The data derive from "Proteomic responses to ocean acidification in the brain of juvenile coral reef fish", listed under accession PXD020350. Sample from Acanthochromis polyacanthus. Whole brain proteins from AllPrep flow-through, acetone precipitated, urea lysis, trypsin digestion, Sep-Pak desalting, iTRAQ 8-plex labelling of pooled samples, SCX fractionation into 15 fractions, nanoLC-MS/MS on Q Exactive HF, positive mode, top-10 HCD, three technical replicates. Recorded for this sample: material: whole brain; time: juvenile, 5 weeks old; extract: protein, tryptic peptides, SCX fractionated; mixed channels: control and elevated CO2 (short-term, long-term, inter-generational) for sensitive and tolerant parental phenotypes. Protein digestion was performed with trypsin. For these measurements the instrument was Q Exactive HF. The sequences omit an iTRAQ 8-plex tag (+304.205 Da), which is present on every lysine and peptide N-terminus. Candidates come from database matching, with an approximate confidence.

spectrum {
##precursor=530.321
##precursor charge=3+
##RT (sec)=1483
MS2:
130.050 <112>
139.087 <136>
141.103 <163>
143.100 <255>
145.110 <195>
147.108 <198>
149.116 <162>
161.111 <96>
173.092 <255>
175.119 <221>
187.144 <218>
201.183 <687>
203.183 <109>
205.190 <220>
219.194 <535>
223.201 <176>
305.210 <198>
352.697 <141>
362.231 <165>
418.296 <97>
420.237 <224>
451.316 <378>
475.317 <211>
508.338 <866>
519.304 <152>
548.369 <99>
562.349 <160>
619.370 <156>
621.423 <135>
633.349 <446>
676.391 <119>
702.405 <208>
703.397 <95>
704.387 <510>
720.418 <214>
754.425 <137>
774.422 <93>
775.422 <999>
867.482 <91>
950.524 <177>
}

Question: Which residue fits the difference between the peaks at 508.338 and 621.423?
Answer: Peak-to-peak difference 113.085; matches leucine or isoleucine (L/I), residue mass 113.084.

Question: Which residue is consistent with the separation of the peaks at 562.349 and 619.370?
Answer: Gap: 57.021 | Match: glycine (G) | Residue mass: 57.021

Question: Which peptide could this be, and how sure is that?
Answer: GLSGTFTIGK (high, 99%)

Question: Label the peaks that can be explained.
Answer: 451.316 = y1 +K, 508.338 = y2 +G, 621.423 = y3 +I, 362.231 = b1 +G, 475.317 = b2 +L, 562.349 = b3 +S, 619.370 = b4 +G, 720.418 = b5 +T, 867.482 = b6 +F, 702.405 = b5-H2O, 950.524 = b7-H2O, 305.210 = whole tag

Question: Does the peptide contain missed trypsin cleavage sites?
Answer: Zero.

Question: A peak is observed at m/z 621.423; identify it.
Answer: The signal at m/z 621.423 is annotated y3: the last 3 residues (IGK), charge 1+.

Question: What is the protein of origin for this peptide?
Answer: Heterochromatin protein 1-binding protein 3 (A0A3Q1EXL8), residues 209 to 218 (not unique: other genes encoding it, 1).